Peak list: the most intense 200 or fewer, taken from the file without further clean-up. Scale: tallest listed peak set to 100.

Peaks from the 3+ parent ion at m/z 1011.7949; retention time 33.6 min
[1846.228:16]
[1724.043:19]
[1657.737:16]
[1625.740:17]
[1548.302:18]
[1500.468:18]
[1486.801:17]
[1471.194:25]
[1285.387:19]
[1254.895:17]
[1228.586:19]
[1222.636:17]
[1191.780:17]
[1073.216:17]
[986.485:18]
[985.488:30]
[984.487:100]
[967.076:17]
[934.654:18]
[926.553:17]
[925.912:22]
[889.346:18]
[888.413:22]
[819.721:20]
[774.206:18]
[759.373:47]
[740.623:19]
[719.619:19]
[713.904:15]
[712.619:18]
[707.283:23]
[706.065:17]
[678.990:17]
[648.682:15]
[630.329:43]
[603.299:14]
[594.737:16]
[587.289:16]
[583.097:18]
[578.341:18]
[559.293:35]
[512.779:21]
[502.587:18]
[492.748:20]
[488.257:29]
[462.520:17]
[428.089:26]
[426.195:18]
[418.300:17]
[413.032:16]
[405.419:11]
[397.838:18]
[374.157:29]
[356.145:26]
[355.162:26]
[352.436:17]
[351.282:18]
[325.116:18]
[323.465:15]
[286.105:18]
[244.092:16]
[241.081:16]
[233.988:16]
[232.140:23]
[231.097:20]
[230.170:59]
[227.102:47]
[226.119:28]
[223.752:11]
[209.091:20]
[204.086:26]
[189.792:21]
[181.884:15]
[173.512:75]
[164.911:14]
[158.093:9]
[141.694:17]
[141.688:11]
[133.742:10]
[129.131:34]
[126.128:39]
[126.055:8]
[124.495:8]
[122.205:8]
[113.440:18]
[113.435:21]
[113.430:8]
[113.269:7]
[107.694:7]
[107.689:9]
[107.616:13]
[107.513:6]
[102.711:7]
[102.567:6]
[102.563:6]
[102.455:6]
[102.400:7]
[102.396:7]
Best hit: (+42.01)-TTESGSDSESK(+229.16)PDQEAEPQEAAGAQGR 90%
Calculated monoisotopic mass: 3032.3646 Da
Bond coverage: 7 of 26
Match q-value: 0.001
Order not fixed by the main ion series: T1-E3, S4-E17, P18-Q19, G23-Q25, G26-R27
Interpreted peaks:
  126.128 reporter
  129.131 reporter
  158.093 y1-NH3
  227.102 b2-H2O
  230.170 cleaved tag
  232.140 y2
  355.162 int EPQ
  356.145 b3-H2O
  374.157 b3
  426.195 int AEPQ
  488.257 y5
  492.748 y10^2
  559.293 y6
  630.329 y7
  759.373 y8
  984.487 y10
  985.488 y10 13C
  986.485 y10 13C2

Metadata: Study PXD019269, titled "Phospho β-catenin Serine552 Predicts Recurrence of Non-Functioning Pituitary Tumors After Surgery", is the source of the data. The sample was taken from Homo sapiens. SDS lysis of frozen tumour tissue, pooling per subgroup, trypsin digestion, TMT 4-plex labelling, basic pH RP fractionation into 12 fractions, TiO2 phosphopeptide enrichment; nanoLC-MS/MS on Orbitrap Fusion/Velos, HCD, data-dependent. Recorded for this sample: material: pituitary tumour tissue; clinical group: non-functioning pituitary tumour; extract: TiO2 phosphopeptide enrichment; tmt channels: non-invasive/non-recurrent (126), invasive (127, 129), recurrent (130); fraction: bRPLC fraction 3. Proteolysis: trypsin. Ion dissociation was performed by HCD.